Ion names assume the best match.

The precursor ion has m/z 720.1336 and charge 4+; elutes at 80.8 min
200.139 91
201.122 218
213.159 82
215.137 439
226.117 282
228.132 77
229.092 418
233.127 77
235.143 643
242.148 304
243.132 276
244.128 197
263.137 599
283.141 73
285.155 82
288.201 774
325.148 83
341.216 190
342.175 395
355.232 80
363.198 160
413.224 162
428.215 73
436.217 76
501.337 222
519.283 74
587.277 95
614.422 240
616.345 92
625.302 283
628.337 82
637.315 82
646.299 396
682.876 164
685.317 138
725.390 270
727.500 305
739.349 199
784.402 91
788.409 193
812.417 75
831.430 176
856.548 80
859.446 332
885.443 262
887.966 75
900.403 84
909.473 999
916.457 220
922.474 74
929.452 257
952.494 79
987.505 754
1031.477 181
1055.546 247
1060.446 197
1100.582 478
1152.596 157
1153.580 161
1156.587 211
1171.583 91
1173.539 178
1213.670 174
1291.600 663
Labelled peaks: 909.473 is y8 | 288.201 is y2 | 215.137 is a2 | 243.132 is b2 | 725.390 is y6 | 1060.446 is b9 | 341.216 is VLQ internal | 1173.539 is b10 | 682.876 is y12^2+ | 363.198 is y6^2+ | 1152.596 is y10 | 587.277 is b10^2+ | 628.337 is y5 | 812.417 is y7 | 519.283 is y9^2+
Leading candidate: IENMEDKAELVLQVIDKPSPPQDIR (highly likely)
Modifications: none
Molecular formula: C125H209N33O42S
Precursor mass error: +3.4 ppm
Matched intensity: 28%
Bonds covered: 11 of 24
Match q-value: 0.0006

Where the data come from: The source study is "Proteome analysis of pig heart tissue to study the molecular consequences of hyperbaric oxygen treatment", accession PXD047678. Organism: Sus scrofa domesticus. The study asks whether oxygen availability controls OXPHOS enzyme assembly and activity in subsarcolemmal and interfibrillar cardiac mitochondria. Piglets were ventilated under normobaric (control) or hyperbaric hyperoxic (HBO) conditions for 240 min. This dataset is a full tissue proteome of heart tissue, split into a Triton-insoluble myofilament pellet and a soluble supernatant, used to check for general tissue remodeling. The sample: material: heart tissue (left ventricle); treatment: control (normobaric ventilation); extract: Triton X-100 soluble supernatant. The sample was digested using trypsin. How were the spectra acquired? On Q Exactive, using HCD.